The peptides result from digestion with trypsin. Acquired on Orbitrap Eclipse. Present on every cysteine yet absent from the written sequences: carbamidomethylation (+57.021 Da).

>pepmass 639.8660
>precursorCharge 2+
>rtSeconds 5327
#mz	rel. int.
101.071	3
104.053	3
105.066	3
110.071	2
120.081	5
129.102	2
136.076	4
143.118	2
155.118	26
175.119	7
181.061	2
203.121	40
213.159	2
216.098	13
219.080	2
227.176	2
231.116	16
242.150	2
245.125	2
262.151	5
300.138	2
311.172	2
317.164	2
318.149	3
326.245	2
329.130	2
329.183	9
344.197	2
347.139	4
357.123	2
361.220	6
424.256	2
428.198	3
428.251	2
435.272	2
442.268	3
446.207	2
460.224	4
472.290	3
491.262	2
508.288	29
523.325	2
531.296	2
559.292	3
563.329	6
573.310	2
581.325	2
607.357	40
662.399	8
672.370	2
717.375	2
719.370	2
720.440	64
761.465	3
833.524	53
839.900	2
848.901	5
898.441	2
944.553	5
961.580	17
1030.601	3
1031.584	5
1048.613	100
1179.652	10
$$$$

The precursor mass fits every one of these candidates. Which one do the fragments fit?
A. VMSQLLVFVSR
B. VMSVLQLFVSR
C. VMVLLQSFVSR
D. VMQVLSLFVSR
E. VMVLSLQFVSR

A

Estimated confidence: 0.99
Explained peaks: y9 = 1048.61, y6 = 720.44, y7 = 833.52, a2 = 203.12, y5 = 607.36, y4 = 508.29, y8 = 961.58, b2 = 231.12, SQ internal = 216.10, y10 = 1179.65, SQL internal = 329.18, y1 = 175.12, y3 = 361.22, y2 = 262.15, y9-NH3 = 1031.58, y8-NH3 = 944.55, imm F = 120.08, MSQ internal = 347.14, MSQL internal = 460.22, b4-H2O = 428.20, y9-H2O = 1030.60, b5 = 559.29, imm M = 104.05, b3 = 318.15, y8-H2O++ = 472.29, SQLL internal = 442.27, imm Q = 101.07, y2-NH3 = 245.13, b4 = 446.21, SQL-H2O internal = 311.17, MSQ-H2O internal = 329.13, y4-NH3 = 491.26, LLV internal = 326.25, a5 = 531.30, MS internal = 219.08, y10-H2O++ = 581.33, LV internal = 213.16, LL internal = 227.18, b6 = 672.37, b3-H2O = 300.14, QL internal = 242.15, y3-NH3 = 344.20